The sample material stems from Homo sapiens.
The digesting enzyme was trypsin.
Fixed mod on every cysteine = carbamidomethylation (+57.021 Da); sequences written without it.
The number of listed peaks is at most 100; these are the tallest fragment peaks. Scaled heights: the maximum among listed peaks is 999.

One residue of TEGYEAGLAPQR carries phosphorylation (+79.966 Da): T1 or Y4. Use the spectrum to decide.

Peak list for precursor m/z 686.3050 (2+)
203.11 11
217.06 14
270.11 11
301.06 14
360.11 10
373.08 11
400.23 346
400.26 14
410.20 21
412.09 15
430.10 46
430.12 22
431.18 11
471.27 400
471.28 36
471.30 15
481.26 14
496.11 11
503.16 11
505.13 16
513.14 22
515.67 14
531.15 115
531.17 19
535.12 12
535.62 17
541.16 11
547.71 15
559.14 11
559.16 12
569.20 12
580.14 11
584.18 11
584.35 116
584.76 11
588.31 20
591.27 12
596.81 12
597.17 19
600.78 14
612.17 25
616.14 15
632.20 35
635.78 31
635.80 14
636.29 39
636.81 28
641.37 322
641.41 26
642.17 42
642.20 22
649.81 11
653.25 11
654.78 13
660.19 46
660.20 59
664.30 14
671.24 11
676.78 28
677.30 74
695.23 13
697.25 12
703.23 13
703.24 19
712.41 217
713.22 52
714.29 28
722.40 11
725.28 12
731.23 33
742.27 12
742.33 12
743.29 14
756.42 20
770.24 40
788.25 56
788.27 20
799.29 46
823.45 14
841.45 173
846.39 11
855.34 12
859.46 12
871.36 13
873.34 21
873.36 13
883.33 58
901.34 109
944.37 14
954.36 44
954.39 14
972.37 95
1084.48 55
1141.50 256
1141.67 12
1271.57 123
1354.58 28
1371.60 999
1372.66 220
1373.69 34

The assignment to Y4 agrees with y(11)^2+ at 635.78, y(9) at 1084.48 and y(10) at 1141.50, while the assignment to T1 does not. Y4 is the site: TEGY(ph)EAGLAPQR.

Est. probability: 99%
Interpreted peaks: 400.23: y(3); 471.27: y(4); 584.35: y(5); 641.37: y(6); 712.41: y(7); 841.45: y(8); 1084.48: y(9); 1141.50: y(10); 635.78: y(11)^2+; 531.15: b(4); 660.19: b(5); 731.23: b(6); 788.25: b(7); 901.34: b(8); 972.37: b(9); 823.45: y(8)-H2O; 270.11: b(3)-H2O; 513.14: b(4)-H2O; 642.17: b(5)-H2O; 713.22: b(6)-H2O; 770.24: b(7)-H2O; 883.33: b(8)-H2O; 954.36: b(9)-H2O; 503.16: a(4); 632.20: a(5); 703.24: a(6); 873.34: a(8); 677.30: parent-H2O^2+; 1371.60: parent; 301.06: internal GY(ph); 373.08: internal Y(ph)E; 412.09: internal EGY(ph)-H2O; 430.10: internal EGY(ph); 559.14: internal EGY(ph)E